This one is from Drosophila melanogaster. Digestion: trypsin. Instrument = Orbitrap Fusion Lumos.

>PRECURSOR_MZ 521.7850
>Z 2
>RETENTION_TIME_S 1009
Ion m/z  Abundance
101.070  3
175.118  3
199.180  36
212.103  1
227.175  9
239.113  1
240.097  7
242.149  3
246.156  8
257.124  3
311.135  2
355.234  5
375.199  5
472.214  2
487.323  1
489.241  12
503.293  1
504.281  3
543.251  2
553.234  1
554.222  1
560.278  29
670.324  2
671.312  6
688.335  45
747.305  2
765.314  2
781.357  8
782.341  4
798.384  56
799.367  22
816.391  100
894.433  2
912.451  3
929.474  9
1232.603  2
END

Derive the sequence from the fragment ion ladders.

The precursor, m/z 521.7850 with charge state 2+, has neutral mass 1041.555 Da.

y-ion ladder, read starting at the C-terminus, from H2O plus a proton (19.018):
y1 175.118: +156.100 = R
y2 246.156: +71.038 = A
y3 375.199: +129.043 = E
y4 489.241: +114.042 = N
y5 560.278: +71.037 = A
y6 688.335: +128.057 = Q
y7 816.391: +128.056 = Q
y8 929.474: +113.083 = L/I
Remaining mass between the last y ion and MH+: 113.09 = L/I

b series, N-terminal end first, starting from the mass of a proton (1.007):
b2 227.175: +226.168 = tentatively L/I + L/I
b3 355.234: +128.059 = Q

LIQQANEAR, calculated mass 1041.557 Da, is the peptide that was matched. The mass differences alone cannot distinguish L from I.

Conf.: 99%
Matched peaks: 101.070 [immonium Q]; 175.118 [y1]; 199.180 [a2]; 227.175 [b2]; 242.149 [int. IQ]; 246.156 [y2]; 257.124 [int. QQ]; 355.234 [b3]; 375.199 [y3]; 472.214 [y4-NH3]; 489.241 [y4]; 543.251 [y5-NH3]; 560.278 [y5]; 670.324 [y6-H2O]; 671.312 [y6-NH3]; 688.335 [y6]; 798.384 [y7-H2O]; 799.367 [y7-NH3]; 816.391 [y7]; 912.451 [y8-NH3]; 929.474 [y8]